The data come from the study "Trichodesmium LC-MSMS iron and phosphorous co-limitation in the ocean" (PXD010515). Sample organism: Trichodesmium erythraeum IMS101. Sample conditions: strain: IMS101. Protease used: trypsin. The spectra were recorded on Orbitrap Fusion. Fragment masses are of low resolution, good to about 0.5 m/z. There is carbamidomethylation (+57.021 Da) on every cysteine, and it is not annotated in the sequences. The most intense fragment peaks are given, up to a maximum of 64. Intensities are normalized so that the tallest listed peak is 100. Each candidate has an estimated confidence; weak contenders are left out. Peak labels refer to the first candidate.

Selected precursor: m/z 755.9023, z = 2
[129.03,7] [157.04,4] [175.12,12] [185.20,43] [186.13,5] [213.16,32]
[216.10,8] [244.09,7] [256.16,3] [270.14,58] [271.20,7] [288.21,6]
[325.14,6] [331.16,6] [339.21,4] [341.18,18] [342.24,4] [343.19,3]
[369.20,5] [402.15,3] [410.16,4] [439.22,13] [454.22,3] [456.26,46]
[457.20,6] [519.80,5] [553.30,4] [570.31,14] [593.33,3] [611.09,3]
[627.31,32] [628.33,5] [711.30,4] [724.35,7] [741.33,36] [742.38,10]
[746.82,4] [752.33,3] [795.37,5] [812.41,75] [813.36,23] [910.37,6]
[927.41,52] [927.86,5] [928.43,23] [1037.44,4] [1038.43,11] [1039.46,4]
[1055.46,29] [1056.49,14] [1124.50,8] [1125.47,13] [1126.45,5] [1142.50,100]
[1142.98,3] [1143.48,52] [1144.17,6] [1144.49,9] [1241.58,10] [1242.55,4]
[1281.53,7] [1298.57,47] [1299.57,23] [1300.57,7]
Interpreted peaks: 175.12 = y1+ +R, 288.21 = y2+ +L, 570.31 = y5+ +NPA, 627.31 = y6+ +G, 741.33 = y7+ +N, 812.41 = y8+ +A, 927.41 = y9+ +D, 1142.50 = y11+ +SQ, 1241.58 = y12+ +V, 1298.57 = y13+ +G, 213.16 = b2+ +IV, 270.14 = b3+ +G, 369.20 = b4+ +V, 157.04 = y1-H2O+, 553.30 = y5-NH3+, 724.35 = y7-NH3+, 795.37 = y8-NH3+, 910.37 = y9-NH3+, 1125.47 = y11-NH3+, 1281.53 = y13-NH3+, 752.33 = b8-H2O+, 185.20 = a2+, 341.18 = a4+ or y3-H2O+, 439.22 = y4-NH3+ or b5-NH3+, 456.26 = y4+ or b5+, 1038.43 = b11-NH3+ or y10-NH3+, 1055.46 = y10+ or b11+, 746.82 = p-H2O++, 628.33 = y6+ iso1, 742.38 = y7+ iso1, 813.36 = y8+ iso1, 1126.45 = y11-NH3+ iso1, 1242.55 = y12+ iso1, 1299.57 = y13+ iso1
Sequence: IVGVSQDANGNPALR
Estimated confidence: confident, 99%
Share of listed intensity explained: 77%; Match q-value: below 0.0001; Source protein: Glycine dehydrogenase (decarboxylating) (gcvP, Q10UY1); Taxon: Trichodesmium erythraeum; Precursor neutral mass: 1509.790 Da